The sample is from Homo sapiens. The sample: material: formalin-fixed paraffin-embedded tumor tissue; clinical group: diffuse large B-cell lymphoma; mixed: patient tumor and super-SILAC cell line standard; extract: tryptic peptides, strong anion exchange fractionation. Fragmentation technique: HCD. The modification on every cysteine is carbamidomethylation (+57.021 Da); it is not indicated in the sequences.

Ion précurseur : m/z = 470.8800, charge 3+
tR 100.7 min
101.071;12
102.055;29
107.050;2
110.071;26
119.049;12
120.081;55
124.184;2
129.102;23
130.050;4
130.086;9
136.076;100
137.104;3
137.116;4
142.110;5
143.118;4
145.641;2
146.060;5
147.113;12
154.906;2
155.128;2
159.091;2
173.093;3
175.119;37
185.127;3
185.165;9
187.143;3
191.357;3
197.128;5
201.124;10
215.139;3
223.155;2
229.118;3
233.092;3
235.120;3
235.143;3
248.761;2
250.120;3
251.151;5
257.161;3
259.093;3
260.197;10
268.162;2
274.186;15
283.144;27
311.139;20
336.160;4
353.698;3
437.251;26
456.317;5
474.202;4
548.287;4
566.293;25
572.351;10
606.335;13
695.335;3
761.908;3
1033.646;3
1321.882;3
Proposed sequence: YFYNQEEYVR
Match confidence: very high
Mods: none | Formula: C66H87N15O20 | Matched intensity: 60% | Bond coverage: 7 of 9 | Precursor neutral mass: 1409.618 Da | Order not shown by the fragments: Y1-F2, N4-Q5
Peaks accounted for: 101.071 (Q immonium), 102.055 (E immonium), 120.081 (F immonium), 136.076 (Y immonium), 175.119 (y1), 257.161 (y2-NH3), 259.093 (internal EE), 274.186 (y2), 283.144 (a2), 311.139 (b2), 437.251 (y3), 474.202 (b3), 548.287 (y4-H2O), 566.293 (y4), 695.335 (y5)